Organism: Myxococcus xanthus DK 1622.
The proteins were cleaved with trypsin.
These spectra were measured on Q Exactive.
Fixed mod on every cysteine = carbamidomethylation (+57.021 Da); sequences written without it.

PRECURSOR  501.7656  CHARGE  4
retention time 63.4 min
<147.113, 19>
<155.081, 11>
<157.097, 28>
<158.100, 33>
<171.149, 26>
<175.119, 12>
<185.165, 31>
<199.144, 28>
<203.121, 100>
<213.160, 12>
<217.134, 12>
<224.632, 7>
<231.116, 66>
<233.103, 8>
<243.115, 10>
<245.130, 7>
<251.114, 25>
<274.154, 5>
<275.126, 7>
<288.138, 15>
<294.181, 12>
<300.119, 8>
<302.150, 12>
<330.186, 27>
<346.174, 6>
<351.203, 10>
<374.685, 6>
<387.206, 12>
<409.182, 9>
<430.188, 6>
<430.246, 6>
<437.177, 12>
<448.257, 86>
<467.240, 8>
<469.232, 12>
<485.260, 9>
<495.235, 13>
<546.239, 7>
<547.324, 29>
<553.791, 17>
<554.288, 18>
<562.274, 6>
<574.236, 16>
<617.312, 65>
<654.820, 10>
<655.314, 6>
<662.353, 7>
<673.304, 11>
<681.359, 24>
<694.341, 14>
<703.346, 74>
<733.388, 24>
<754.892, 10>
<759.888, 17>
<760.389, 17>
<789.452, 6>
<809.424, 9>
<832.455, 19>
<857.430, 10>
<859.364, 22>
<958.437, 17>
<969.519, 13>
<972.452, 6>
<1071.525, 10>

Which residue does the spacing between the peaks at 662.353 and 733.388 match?
A residue mass of 71.037, that of alanine (A), matches the observed gap of 71.035.

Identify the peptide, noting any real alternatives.
* GVMVVLPSDHHVADVPGFK	very strong

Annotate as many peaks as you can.
* 147.113 = y1+
* 157.097 = b2+
* 224.632 = y4++
* 288.138 = b3+
* 294.181 = y2+
* 300.119 = internal PSD
* 302.150 = internal PGF
* 330.186 = internal VMV
* 351.203 = y3+
* 387.206 = b4+
* 430.246 = y4-H2O+
* 437.177 = internal PSDH
* 448.257 = y4+
* 469.232 = y13+++
* 485.260 = y9++
* 547.324 = y5+
* 553.791 = y10++
* 554.288 = y10++ iso1
* 574.236 = internal PSDHH
* 654.820 = y12++
* 662.353 = y6+
* 673.304 = internal PSDHHV
* 694.341 = y13-H2O++
* 703.346 = y13++
* 733.388 = y7+
* 759.888 = y14++
* 760.389 = y14++ iso1
* 809.424 = y15++
* 832.455 = y8+
* 969.519 = y9+

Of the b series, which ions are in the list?
b2, b3 and b4.

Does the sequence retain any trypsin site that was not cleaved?
No, none.

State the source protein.
mannose-1-phosphate guanylyltransferase (MXAN_6501, Q1CY99), residues 105 to 123.